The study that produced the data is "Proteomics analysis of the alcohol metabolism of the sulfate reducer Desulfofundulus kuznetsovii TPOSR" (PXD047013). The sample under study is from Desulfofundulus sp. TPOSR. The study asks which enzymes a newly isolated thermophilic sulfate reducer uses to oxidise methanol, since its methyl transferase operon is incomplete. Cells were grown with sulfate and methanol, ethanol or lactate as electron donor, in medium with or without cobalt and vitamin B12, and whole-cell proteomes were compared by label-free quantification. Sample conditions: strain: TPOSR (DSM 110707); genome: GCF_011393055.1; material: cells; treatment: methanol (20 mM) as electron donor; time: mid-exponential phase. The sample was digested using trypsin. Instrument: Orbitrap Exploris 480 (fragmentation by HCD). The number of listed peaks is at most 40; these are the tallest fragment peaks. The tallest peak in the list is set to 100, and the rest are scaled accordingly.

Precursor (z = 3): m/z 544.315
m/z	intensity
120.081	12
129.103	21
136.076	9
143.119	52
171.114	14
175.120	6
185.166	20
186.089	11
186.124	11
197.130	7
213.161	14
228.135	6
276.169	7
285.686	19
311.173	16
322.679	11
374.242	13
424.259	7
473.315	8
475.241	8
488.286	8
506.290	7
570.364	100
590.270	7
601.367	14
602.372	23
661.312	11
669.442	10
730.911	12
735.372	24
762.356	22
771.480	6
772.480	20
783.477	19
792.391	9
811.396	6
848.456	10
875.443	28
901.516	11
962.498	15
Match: GLTGKDYINVPVNLK - confident, 99%
Modified residues: none | Chemical formula: C74H123N19O22 | Calculated monoisotopic mass: 1629.9090 Da | Intensity explained: 58% | Bonds covered: 7 of 14 | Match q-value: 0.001 | Observed mass: 1629.923 Da | Residues whose order the peaks leave open: G1-L2, T3-Y7, N13-K15
Labelled peaks:
120.081	12	n/a
129.103	21	y1-H2O+
136.076	9	immonium Y
143.119	52	a2+
171.114	14	b2+
175.120	6	n/a
185.166	20	n/a
186.089	11	n/a
186.124	11	GK internal
197.130	7	VP internal
213.161	14	n/a
228.135	6	IN internal
276.169	7	n/a
285.686	19	y5++
311.173	16	b4-H2O+
322.679	11	n/a
374.242	13	y3+
424.259	7	INVP internal
473.315	8	y4+
475.241	8	n/a
488.286	8	n/a
506.290	7	n/a
570.364	100	y5+
590.270	7	n/a
601.367	14	n/a
602.372	23	n/a
661.312	11	n/a
669.442	10	n/a
730.911	12	y13++
735.372	24	b7+
762.356	22	n/a
771.480	6	n/a
772.480	20	n/a
783.477	19	y7+
792.391	9	n/a
811.396	6	n/a
848.456	10	b8+
875.443	28	n/a
901.516	11	n/a
962.498	15	b9+